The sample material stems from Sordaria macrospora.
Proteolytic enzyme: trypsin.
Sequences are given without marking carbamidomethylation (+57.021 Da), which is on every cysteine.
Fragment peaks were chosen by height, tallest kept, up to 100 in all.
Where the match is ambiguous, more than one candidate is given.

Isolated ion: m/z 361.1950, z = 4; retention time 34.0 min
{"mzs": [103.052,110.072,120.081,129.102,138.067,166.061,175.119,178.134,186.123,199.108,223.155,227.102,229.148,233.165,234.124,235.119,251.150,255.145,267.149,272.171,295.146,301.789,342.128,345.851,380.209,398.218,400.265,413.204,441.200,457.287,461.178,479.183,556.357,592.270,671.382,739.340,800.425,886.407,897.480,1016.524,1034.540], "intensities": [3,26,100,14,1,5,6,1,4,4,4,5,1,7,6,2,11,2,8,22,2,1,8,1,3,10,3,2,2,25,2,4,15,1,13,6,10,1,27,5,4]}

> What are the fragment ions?
y1 +R: 175.119
y2 +P: 272.171
y3 +K: 400.265
y4 +G: 457.287
y4²⁺: 229.148
y5 +V: 556.357
y5³⁺: 186.123
y6 +D: 671.382
y7 +E: 800.425
y8 +P: 897.480
y9 +H: 1034.540
b2 +FF: 295.146
b7: 886.407
y2-NH3: 255.145
y9-H2O: 1016.524
a2: 267.149
internal PE-CO: 199.108
internal LH-CO: 223.155
internal PE: 227.102
internal HP: 235.119
internal LH: 251.150
internal PED: 342.128
internal FLH: 398.218
internal PEDV: 441.200
imm(H): 110.072
imm(F): 120.081

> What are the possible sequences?
FFLHPEDVGKPR [very high]

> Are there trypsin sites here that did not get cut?
None present.